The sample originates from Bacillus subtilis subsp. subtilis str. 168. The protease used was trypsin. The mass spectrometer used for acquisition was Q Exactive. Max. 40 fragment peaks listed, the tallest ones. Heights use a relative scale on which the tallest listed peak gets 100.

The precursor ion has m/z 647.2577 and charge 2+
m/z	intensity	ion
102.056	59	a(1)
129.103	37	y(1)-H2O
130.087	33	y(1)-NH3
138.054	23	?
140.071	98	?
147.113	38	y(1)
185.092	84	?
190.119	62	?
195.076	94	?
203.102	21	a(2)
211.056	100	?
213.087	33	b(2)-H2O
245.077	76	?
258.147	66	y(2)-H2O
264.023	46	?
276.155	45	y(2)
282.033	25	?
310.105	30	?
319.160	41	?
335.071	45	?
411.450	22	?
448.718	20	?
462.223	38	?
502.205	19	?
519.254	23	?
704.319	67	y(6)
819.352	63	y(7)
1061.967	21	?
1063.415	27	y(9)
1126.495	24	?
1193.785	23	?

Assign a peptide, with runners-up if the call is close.
ETDEDGQNEEK (high, 99%)